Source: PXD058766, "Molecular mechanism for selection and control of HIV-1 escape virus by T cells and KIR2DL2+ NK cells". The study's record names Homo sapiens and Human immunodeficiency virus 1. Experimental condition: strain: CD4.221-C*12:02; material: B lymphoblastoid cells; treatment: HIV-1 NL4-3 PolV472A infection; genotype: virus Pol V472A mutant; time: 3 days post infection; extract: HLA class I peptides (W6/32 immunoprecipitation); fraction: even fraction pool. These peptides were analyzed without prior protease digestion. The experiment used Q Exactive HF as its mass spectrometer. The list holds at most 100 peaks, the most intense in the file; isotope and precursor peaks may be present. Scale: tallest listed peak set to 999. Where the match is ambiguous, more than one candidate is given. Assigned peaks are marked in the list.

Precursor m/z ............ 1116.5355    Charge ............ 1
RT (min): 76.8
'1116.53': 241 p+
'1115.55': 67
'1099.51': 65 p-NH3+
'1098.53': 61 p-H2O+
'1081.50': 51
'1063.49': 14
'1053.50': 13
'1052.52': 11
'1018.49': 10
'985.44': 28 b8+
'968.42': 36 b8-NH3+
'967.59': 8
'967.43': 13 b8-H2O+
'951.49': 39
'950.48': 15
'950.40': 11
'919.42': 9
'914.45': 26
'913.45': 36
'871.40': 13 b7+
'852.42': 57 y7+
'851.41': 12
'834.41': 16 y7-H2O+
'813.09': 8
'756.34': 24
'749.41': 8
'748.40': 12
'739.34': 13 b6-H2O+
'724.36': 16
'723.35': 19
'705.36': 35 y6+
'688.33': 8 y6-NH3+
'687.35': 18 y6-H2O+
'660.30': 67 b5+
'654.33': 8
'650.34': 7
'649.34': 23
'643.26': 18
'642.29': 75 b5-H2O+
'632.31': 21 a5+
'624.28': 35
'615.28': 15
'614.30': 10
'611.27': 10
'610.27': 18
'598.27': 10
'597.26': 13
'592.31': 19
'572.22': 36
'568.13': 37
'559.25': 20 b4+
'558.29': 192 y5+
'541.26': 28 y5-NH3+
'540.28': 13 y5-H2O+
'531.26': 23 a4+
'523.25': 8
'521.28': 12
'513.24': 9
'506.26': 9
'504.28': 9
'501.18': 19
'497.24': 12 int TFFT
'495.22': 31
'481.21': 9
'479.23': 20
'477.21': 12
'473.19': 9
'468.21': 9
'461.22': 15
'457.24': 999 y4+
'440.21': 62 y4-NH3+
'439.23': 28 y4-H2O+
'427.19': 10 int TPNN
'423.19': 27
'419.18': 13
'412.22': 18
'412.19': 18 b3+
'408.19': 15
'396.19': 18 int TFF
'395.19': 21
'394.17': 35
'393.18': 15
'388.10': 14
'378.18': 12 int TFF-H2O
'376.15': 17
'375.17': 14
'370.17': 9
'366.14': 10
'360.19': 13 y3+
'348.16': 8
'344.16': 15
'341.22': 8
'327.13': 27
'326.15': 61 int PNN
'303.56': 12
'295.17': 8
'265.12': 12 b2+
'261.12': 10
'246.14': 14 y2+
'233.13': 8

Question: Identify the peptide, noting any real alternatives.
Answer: {"YTFFTPNNI": "secure, 99%"}

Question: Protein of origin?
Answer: Probable ATP-dependent RNA helicase DDX5 (DDX5, P17844, Homo sapiens), residues 442 to 450.

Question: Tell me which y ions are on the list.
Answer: y2, y3, y4, y5, y6 and y7.

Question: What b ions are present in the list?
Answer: b2, b3, b4, b5, b7 and b8.